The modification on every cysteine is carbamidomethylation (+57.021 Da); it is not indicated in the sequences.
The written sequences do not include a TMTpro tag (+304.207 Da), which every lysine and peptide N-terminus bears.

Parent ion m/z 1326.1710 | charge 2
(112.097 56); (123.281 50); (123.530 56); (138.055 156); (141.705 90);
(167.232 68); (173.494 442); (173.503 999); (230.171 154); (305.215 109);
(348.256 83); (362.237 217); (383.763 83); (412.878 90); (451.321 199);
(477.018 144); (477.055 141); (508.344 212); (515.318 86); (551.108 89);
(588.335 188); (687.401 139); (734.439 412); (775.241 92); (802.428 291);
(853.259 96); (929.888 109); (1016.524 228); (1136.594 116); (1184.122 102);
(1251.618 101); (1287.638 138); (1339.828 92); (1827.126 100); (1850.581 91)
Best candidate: GPEVDVDVGDIDIECPEGK (0.99)
Elemental formula: C101[13C]14H185N23[15N]4O41S | Monoisotopic mass: 2650.3293 Da | Bond coverage: 11 of 18 | Taxon: Mus musculus | Precursor neutral mass: 2650.327 Da
Explained peaks: 734.439 -> y4 | 802.428 -> b5 | 1016.524 -> b7 | 362.237 -> b1 | 508.344 -> y2 | 451.321 -> y1 | 588.335 -> b3 | 687.401 -> b4 | 1287.638 -> b10 | 1136.594 -> y7 | 305.215 -> intact tag | 1251.618 -> y8

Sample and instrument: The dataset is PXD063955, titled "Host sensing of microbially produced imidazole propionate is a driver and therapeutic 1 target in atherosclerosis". The sample material stems from Mus musculus. The peptides result from digestion with trypsin. How were the spectra acquired? On Orbitrap Fusion, using HCD.